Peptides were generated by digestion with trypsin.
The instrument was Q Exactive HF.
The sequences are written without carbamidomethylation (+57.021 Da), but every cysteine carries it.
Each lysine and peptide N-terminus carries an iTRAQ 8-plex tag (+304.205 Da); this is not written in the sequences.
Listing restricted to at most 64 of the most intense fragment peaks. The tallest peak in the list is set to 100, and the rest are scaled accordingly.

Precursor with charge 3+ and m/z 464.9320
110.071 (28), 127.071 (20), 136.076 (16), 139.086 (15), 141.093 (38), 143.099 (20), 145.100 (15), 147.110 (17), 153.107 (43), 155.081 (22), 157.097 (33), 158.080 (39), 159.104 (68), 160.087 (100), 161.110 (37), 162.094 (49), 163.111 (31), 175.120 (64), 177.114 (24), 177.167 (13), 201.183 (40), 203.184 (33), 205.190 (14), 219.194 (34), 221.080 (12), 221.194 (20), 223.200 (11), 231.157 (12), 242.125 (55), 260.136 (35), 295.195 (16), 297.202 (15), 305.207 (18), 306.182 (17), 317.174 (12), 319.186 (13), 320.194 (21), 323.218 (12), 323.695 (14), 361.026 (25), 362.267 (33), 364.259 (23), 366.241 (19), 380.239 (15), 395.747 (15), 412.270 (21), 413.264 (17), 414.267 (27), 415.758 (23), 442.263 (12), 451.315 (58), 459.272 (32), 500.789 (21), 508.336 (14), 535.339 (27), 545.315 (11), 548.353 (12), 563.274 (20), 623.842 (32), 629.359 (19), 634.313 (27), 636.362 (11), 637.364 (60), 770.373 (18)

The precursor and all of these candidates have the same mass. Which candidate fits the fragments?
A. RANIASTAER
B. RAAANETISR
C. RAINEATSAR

Final answer: A, RANIASTAER.

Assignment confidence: 0.99
Explained peaks: 175.12 (y1+), 231.16 (b1++), 305.21 (intact tag), 323.70 (b3++), 380.24 (b4++), 415.76 (b5++), 459.27 (b6++), 500.79 (b7-H2O++), 545.32 (b8++), 563.27 (y5+), 629.36 (b3-NH3+), 634.31 (y6+)